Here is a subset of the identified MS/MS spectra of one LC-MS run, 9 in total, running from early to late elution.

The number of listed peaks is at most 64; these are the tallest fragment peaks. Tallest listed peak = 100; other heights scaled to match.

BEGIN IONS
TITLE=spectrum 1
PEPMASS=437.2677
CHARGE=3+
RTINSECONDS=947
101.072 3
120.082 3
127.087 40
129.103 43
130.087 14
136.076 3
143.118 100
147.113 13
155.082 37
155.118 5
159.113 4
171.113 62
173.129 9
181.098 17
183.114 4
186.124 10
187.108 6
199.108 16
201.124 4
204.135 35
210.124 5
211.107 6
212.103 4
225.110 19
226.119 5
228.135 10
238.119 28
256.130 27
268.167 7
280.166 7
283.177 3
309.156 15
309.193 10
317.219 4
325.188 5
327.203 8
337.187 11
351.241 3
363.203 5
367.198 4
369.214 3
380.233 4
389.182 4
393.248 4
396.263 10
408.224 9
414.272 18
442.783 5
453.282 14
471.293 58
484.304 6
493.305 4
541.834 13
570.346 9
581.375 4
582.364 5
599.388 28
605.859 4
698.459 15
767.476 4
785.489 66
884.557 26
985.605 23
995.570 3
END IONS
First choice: VAGPTVSVKGPLGK 99%
Elemental formula: C59H104N16O17
Bond coverage: 13 of 13
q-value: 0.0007
Protein's organism: Nitrospira moscoviensis
Fragment annotation:
m/z 127.087: int. GP-CO
m/z 129.103: y1-H2O
m/z 130.087: y1-NH3
m/z 143.118: a2
m/z 147.113: y1
m/z 155.082: int. GP
m/z 159.113: y3++
m/z 171.113: b2
m/z 173.129: int. TV-CO
m/z 181.098: int. PT-H2O
m/z 183.114: int. TV-H2O
m/z 186.124: y2-H2O
m/z 187.108: y2-NH3
m/z 199.108: int. PT
m/z 201.124: int. TV
m/z 204.135: y2
m/z 210.124: b3-H2O
m/z 226.119: int. AGP
m/z 228.135: b3
m/z 238.119: int. GPT-H2O
m/z 256.130: int. GPT
m/z 268.167: int. GPL
m/z 283.177: int. KGP
m/z 317.219: y3
m/z 325.188: b4
m/z 393.248: y8++
m/z 396.263: y4-H2O
m/z 408.224: b5-H2O
m/z 414.272: y4
m/z 442.783: y9++
m/z 471.293: y5
m/z 484.304: y10-H2O++
m/z 493.305: y10++
m/z 541.834: y11++
m/z 570.346: y12++
m/z 582.364: y6-NH3
m/z 599.388: y6
m/z 605.859: y13++
m/z 698.459: y7
m/z 767.476: y8-H2O
m/z 785.489: y8
m/z 884.557: y9
m/z 985.605: y10

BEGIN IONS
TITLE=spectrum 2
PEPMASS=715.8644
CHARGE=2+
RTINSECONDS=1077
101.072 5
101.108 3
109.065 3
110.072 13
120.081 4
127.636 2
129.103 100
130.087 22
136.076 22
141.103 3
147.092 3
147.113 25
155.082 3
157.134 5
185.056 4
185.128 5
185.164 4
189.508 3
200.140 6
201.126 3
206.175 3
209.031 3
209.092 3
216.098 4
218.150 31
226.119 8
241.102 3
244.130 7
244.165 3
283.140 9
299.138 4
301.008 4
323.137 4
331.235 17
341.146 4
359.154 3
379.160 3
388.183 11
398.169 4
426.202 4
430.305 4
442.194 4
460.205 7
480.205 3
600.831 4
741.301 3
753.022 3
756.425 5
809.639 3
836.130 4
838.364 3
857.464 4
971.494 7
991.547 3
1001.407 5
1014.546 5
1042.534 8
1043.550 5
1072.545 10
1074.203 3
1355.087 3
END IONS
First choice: DDKTNTYYVLAK 99%
Elemental formula: C64H99N15O22
Bond coverage: 10 of 11
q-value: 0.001
Protein's organism: Nitrospira moscoviensis
Fragment annotation:
m/z 101.108: Imm-K
m/z 129.103: y1-H2O
m/z 130.087: y1-NH3
m/z 136.076: Imm-Y
m/z 147.113: y1
m/z 200.140: y2-H2O
m/z 201.126: y2-NH3
m/z 218.150: y2
m/z 331.235: y3
m/z 341.146: b3-H2O
m/z 359.154: b3
m/z 379.160: int. NTY
m/z 426.202: int. YYV
m/z 430.305: y4
m/z 442.194: b4-H2O
m/z 460.205: b4
m/z 600.831: y10++
m/z 756.425: y6
m/z 838.364: b7
m/z 857.464: y7
m/z 1001.407: b8

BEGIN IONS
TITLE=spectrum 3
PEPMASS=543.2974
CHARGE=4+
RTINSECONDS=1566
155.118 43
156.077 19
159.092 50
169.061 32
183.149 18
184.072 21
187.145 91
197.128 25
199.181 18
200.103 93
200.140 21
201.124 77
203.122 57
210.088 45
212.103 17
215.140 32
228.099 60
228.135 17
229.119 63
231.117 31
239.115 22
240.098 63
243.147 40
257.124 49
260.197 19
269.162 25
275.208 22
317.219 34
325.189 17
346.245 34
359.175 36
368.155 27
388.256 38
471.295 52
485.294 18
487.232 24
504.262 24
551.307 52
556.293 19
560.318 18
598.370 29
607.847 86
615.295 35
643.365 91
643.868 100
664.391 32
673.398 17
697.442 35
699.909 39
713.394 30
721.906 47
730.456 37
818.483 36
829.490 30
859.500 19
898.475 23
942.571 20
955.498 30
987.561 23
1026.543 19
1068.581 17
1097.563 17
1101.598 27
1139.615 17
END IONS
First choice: VMQQQIDLLNQELRDAKK 99%
Elemental formula: C92H160N28O30S
Bond coverage: 13 of 17
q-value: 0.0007
Protein's organism: Nitrospira moscoviensis
Fragment annotation:
m/z 203.122: a2
m/z 231.117: b2
m/z 275.208: y2
m/z 346.245: y3
m/z 359.175: b3
m/z 487.232: b4
m/z 551.307: y9++
m/z 607.847: y10++
m/z 615.295: b5
m/z 664.391: y11++
m/z 713.394: y12-NH3++
m/z 721.906: y12++
m/z 730.456: y6
m/z 859.500: y7
m/z 987.561: y8
m/z 1101.598: y9

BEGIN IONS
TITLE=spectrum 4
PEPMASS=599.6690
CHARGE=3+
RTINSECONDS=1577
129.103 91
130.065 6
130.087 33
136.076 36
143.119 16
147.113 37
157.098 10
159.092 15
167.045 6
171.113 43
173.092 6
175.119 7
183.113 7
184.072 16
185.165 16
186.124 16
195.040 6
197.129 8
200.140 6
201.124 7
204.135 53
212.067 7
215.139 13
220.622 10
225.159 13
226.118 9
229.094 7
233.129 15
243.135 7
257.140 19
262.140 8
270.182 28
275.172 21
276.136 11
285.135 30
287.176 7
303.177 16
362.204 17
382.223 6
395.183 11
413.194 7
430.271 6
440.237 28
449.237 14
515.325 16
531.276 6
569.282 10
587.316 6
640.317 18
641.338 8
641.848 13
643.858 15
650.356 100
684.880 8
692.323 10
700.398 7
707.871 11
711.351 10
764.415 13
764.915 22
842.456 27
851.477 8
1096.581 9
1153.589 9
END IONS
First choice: IGVIDPQRILNESSAGK 99%
Elemental formula: C77H133N23O26
Bond coverage: 11 of 16
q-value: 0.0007
Protein's organism: Nitrospira moscoviensis
Fragment annotation:
m/z 129.103: y1-H2O
m/z 130.087: y1-NH3
m/z 143.119: a2
m/z 147.113: y1
m/z 157.098: int. GV
m/z 171.113: b2
m/z 173.092: y4-NH3++
m/z 186.124: y2-H2O
m/z 204.135: y2
m/z 226.118: int. PQ
m/z 270.182: b3
m/z 275.172: y3
m/z 362.204: y4
m/z 382.223: int. PQR
m/z 449.237: y5
m/z 641.848: y12-NH3++
m/z 650.356: y12++
m/z 692.323: y7
m/z 707.871: y13++
m/z 764.415: y14++
m/z 764.915: y14++ iso1
m/z 842.456: y16++

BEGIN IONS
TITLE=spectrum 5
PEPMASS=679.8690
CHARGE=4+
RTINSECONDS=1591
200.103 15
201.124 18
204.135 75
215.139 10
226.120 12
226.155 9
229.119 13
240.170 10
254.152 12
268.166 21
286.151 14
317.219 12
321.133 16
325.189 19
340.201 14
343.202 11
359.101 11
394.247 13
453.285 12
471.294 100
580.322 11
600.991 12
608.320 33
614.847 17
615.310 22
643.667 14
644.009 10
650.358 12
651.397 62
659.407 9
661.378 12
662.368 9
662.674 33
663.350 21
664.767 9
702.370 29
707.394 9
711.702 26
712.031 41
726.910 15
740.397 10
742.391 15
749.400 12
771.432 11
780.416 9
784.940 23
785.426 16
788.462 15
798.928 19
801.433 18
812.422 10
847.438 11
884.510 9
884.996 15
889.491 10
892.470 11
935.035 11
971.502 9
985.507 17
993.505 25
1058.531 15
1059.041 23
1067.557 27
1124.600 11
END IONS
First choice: ADRHPLRPREQSGIWEGFIPGIGK 90%
Elemental formula: C122H190N38O33
Bond coverage: 7 of 23
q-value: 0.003
Protein's organism: Nitrospira moscoviensis
Fragment annotation:
m/z 204.135: y2
m/z 268.166: int. IPG
m/z 317.219: y3
m/z 325.189: int. PGIG
m/z 471.294: y5
m/z 614.847: b10++
m/z 643.667: b16+++
m/z 662.674: b17+++
m/z 711.702: b18+++
m/z 712.031: b18+++ iso1
m/z 742.391: b13-NH3++
m/z 749.400: b19+++
m/z 771.432: y8-NH3
m/z 788.462: y8
m/z 798.928: b14-NH3++
m/z 993.505: b17++
m/z 1058.531: b18-NH3++
m/z 1059.041: b18-NH3++ iso1

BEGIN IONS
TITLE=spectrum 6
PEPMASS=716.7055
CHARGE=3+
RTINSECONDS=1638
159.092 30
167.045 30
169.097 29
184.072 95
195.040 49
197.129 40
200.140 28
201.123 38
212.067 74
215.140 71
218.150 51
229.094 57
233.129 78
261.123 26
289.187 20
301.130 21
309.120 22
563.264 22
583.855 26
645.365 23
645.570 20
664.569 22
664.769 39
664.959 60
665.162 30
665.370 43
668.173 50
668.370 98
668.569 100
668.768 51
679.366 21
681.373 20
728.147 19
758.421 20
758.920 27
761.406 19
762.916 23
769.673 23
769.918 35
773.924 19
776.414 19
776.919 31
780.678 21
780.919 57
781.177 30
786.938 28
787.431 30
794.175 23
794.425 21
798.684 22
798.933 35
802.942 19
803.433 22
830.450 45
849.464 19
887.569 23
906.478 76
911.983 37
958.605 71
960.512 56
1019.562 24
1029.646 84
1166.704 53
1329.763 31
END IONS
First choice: NNPYSGWYHAATTVRLAVK 90%; NNPYSGWYHAATTVRLVAK 5%
Elemental formula: C98H146N28O27
Bond coverage: 10 of 18
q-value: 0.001
Protein's organism: Nitrospira moscoviensis
Fragment annotation under the best match:
m/z 159.092: Imm-W
m/z 212.067: b2-NH3
m/z 229.094: b2
m/z 309.120: b3-NH3
m/z 583.855: y11++
m/z 758.421: y13++
m/z 758.920: y13++ iso1
m/z 786.938: y14++
m/z 830.450: y15++
m/z 887.569: y8
m/z 911.983: y16++
m/z 958.605: y9
m/z 960.512: y17++
m/z 1029.646: y10
m/z 1166.704: y11
m/z 1329.763: y12

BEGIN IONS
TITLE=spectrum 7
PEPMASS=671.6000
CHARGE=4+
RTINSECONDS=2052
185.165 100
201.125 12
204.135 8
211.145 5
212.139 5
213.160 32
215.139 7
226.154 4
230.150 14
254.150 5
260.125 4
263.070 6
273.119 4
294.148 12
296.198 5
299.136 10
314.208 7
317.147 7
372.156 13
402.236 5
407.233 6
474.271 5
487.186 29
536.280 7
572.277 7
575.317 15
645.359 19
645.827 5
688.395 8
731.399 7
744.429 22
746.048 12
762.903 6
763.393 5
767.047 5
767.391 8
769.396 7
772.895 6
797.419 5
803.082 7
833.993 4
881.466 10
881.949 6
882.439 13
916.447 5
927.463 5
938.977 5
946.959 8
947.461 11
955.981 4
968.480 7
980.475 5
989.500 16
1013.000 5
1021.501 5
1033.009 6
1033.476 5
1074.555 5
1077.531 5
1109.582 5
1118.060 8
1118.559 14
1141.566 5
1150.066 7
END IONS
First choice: LVTASGITDVSDGRIRDIYDELM[+15.9949]K 90%
Elemental formula: C114H191N31O41S
Bond coverage: 9 of 23
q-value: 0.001
Protein's organism: Nitrospira moscoviensis
Fragment annotation:
m/z 185.165: a2
m/z 213.160: b2
m/z 230.150: y2-CH4SO
m/z 260.125: y4-NH3++
m/z 294.148: y2
m/z 296.198: b3-H2O
m/z 314.208: b3
m/z 317.147: y5-H2O++
m/z 407.233: y3
m/z 536.280: y4
m/z 762.903: y12++
m/z 767.047: y20+++
m/z 797.419: b22+++
m/z 927.463: y7
m/z 989.500: y17-CH4SO++
m/z 1013.000: y17-NH3++
m/z 1021.501: y17++
m/z 1074.555: b20++
m/z 1141.566: b12-H2O
m/z 1150.066: y20++

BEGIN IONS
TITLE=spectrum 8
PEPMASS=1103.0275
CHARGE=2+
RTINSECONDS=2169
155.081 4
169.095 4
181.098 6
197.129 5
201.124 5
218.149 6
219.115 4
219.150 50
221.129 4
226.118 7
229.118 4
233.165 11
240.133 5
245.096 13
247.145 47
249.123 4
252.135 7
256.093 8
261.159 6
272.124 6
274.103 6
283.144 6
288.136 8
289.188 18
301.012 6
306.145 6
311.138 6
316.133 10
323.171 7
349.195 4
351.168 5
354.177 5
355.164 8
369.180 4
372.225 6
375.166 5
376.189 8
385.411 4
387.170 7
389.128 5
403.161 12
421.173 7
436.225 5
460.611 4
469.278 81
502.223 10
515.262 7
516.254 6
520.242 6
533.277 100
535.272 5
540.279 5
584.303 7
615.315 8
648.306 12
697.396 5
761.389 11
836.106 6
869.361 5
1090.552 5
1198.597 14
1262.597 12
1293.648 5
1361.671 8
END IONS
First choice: VFIDGTFYGDTDILDPM[+15.9949]AAK 90%
Elemental formula: C100H149N21O33S
Bond coverage: 9 of 19
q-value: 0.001
Protein's organism: Nitrospira moscoviensis
Fragment annotation:
m/z 201.124: y2-NH3
m/z 218.149: y2
m/z 219.150: a2
m/z 221.129: int. TF-CO
m/z 229.118: int. ID
m/z 233.165: int. FI-CO
m/z 245.096: int. PM[+15.9949]
m/z 247.145: b2
m/z 249.123: int. TF
m/z 256.093: int. DGT-H2O
m/z 261.159: int. FI
m/z 274.103: int. DGT
m/z 283.144: int. FY-CO
m/z 288.136: int. GTF-H2O
m/z 289.188: y3
m/z 306.145: int. GTF
m/z 311.138: int. FY
m/z 316.133: int. PM[+15.9949]A
m/z 372.225: y4-CH4SO
m/z 376.189: int. FID
m/z 387.170: int. PM[+15.9949]AA
m/z 421.173: int. DGTF
m/z 436.225: y4
m/z 469.278: y5-CH4SO
m/z 516.254: y5-NH3
m/z 533.277: y5
m/z 584.303: y6-CH4SO
m/z 615.315: b6-H2O
m/z 648.306: y6
m/z 761.389: y7
m/z 1090.552: y10
m/z 1198.597: y12-CH4SO
m/z 1262.597: y12
m/z 1361.671: y13-CH4SO

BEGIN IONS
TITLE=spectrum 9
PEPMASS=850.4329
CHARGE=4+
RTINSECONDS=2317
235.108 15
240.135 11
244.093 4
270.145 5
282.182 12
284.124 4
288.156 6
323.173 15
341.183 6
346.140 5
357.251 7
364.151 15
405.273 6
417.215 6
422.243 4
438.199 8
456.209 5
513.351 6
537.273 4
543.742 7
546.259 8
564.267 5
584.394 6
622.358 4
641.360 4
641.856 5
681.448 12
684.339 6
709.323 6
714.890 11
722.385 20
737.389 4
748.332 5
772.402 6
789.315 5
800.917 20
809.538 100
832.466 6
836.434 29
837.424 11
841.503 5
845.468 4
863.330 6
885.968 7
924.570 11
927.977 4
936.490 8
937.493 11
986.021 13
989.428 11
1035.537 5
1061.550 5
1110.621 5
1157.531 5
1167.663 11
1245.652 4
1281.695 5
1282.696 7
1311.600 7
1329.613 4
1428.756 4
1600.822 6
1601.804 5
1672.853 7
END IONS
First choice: TVSFEYFDPAATVVTVAGDFNGWDPKARPLK 99%
Elemental formula: C158H232N38O46
Bond coverage: 19 of 30
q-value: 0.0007
Protein's organism: Nitrospira moscoviensis
Fragment annotation:
m/z 235.108: int. SF
m/z 240.135: int. PAA
m/z 244.093: int. AGD
m/z 270.145: b3-H2O
m/z 284.124: int. DPA
m/z 288.156: b3
m/z 341.183: int. DPK
m/z 346.140: int. SFE-H2O
m/z 357.251: y3
m/z 364.151: int. SFE
m/z 405.273: y7++
m/z 417.215: b4-H2O
m/z 513.351: y4
m/z 546.259: b5-H2O
m/z 564.267: b5
m/z 584.394: y5
m/z 641.360: y11++
m/z 641.856: y11++ iso1
m/z 709.323: b6-H2O
m/z 714.890: y12++
m/z 772.402: y13++
m/z 800.917: y14++
m/z 809.538: y7
m/z 836.434: y15++
m/z 885.968: y16++
m/z 924.570: y8
m/z 927.977: y17-NH3++
m/z 936.490: y17++
m/z 986.021: y18++
m/z 989.428: b8
m/z 1157.531: b10
m/z 1167.663: y10
m/z 1281.695: y11
m/z 1282.696: y11 iso1
m/z 1311.600: b12-H2O
m/z 1329.613: b12
m/z 1428.756: y12
m/z 1600.822: y14

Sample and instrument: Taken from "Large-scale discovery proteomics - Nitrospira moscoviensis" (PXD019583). The sample is from Nitrospira moscoviensis. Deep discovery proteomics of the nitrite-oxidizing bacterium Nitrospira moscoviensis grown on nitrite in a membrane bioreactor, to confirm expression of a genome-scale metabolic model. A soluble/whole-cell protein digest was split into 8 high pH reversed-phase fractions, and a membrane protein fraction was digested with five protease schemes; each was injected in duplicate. Recorded for this sample: strain: M-1; genome: NZ_CP011801.1; material: cells; medium: NOB mineral salts medium with nitrite; setting: membrane bioreactor, steady state; extract: membrane protein fraction (DDM solubilised). The protease here was trypsin. These spectra were measured on Q Exactive.